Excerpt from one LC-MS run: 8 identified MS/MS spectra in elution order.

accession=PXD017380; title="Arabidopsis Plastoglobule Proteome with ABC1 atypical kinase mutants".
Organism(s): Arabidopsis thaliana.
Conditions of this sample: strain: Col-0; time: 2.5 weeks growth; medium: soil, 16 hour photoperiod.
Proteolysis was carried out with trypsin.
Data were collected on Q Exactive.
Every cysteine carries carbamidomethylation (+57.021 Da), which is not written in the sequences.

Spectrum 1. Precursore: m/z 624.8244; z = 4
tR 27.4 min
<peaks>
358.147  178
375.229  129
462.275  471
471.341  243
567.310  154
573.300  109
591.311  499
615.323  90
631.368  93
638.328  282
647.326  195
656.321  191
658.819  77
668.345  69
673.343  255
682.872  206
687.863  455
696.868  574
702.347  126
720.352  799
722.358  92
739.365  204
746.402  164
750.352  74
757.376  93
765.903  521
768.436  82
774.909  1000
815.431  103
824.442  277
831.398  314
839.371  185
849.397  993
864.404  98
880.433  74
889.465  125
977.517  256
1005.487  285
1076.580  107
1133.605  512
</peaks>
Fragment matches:
462.275  y4
573.300  y5-H2O
591.311  y5
638.328  b12-H2O^2+
647.326  b12^2+
687.863  b13-H2O^2+
696.868  b13^2+
702.347  y6-H2O
720.352  y6
746.402  b14^2+
765.903  b15-H2O^2+
774.909  b15^2+
815.431  b16-H2O^2+
824.442  b16^2+
831.398  y7-H2O
849.397  y7
1005.487  y9
Likeliest peptide: ESAKPPQQRPSSVVGVEEESSIR
Assignment confidence: 90%

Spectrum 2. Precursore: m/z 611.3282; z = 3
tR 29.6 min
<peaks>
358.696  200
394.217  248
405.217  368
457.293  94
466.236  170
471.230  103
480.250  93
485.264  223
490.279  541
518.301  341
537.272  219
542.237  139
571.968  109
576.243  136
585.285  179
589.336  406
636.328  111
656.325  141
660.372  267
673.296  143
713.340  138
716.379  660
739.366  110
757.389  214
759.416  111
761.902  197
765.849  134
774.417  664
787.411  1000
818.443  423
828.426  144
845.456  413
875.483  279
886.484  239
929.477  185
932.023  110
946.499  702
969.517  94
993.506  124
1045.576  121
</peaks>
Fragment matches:
358.696  b7^2+
394.217  b8^2+
405.217  y4
466.236  int PAAPE
485.264  b10-H2O^2+
490.279  b5
518.301  y5
537.272  int PAAPEA
589.336  y6
660.372  y7
716.379  b7
757.389  y8-NH3
759.416  a8
774.417  y8
787.411  b8
828.426  y9-NH3
845.456  y9
886.484  b9
929.477  y10-NH3
946.499  y10
969.517  b10-H2O
1045.576  y11
Likeliest peptide: HIPAAPEAVTANAALSNGK
Assignment confidence: 99%

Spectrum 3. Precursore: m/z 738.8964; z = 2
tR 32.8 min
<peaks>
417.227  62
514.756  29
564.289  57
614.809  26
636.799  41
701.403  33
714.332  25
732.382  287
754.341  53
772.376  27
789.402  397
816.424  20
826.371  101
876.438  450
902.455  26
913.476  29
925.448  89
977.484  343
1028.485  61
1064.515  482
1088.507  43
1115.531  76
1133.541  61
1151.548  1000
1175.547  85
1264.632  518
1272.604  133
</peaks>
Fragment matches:
876.438  y7
977.484  y8
1064.515  y9
1133.541  y10-H2O
1151.548  y10
Likeliest peptide: LLVSSTIHYSNSR
Assignment confidence: 90%

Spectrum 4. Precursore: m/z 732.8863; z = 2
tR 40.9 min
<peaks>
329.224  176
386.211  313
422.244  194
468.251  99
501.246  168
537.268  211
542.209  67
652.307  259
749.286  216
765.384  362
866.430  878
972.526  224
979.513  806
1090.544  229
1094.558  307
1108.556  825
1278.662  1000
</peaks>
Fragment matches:
422.244  y3
468.251  b5-H2O
537.268  y4
765.384  y6
866.430  y7
979.513  y8
1090.544  y9-H2O
1108.556  y9
1278.662  y11
Likeliest peptide: SVGLELTLDDFQK
Assignment confidence: 99%

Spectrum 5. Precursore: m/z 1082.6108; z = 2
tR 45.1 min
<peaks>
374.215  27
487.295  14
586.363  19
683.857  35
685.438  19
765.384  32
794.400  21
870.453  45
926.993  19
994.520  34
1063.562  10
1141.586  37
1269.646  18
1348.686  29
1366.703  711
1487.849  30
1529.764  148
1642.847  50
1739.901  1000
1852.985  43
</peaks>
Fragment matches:
487.295  int LPLY
683.857  y13^2+
765.384  y14^2+
794.400  y8
870.453  y16^2+
926.993  y17^2+
994.520  y10
1141.586  y11
1269.646  y12
1348.686  y13-H2O
1366.703  y13
1529.764  y14
1642.847  y15
1739.901  y16
1852.985  y17
Likeliest peptide: LVVLPLYPQFSISTSGSSLR
Assignment confidence: 90%

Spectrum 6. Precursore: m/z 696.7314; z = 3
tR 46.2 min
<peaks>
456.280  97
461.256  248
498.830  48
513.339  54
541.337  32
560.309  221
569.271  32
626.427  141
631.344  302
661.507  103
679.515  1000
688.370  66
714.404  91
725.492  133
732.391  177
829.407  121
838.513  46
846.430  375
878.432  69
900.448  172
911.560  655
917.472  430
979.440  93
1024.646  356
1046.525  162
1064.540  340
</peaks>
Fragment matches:
456.280  b9^2+
513.339  b5
560.309  y5
626.427  b6
631.344  y6
725.492  b7
732.391  y7
829.407  y8-NH3
846.430  y8
900.448  y9-NH3
911.560  b9
917.472  y9
1024.646  b10
1046.525  y10-H2O
1064.540  y10
Likeliest peptide: LKIASLVADIFANTAVAENK
Assignment confidence: 99%

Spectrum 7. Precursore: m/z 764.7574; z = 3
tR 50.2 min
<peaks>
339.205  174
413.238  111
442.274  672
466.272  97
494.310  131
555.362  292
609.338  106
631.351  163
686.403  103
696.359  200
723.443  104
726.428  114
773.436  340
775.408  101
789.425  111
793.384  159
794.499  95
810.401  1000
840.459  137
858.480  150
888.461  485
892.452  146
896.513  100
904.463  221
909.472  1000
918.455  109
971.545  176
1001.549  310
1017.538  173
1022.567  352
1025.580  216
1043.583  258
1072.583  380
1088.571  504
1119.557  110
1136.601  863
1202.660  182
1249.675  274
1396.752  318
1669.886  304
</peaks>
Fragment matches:
413.238  b4
631.351  int PISSVF
696.359  y6
793.384  y7-NH3
810.401  y7
892.452  y8-NH3
896.513  b9
909.472  y8
1025.580  b10-H2O
1043.583  b10
1136.601  y10
1249.675  y11
1396.752  y12
1669.886  y15
Likeliest peptide: GIIEPISSVFINLVNSDYIAK
Assignment confidence: 90%
Likely also present: SVYEPLQTGLIAIDSM(ox)IPIGR, 3+, precursor 763.75. Ions: y5 555.362, y8 904.463, b8 918.455, y9 1017.538, b10 1088.571

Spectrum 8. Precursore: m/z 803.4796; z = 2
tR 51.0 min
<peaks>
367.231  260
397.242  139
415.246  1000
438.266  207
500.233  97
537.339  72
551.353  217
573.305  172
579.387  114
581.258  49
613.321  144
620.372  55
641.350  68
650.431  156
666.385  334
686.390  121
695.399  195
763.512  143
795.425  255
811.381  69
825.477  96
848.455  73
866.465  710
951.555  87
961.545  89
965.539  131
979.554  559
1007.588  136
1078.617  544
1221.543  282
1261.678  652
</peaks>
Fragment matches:
367.231  b4
397.242  y4-H2O
551.353  int PGVIAL
579.387  b6
650.431  b7
763.512  b8
1007.588  b10
1078.617  b11
Likeliest peptide: VLPGVIALDEAIPVTV
Assignment confidence: 90%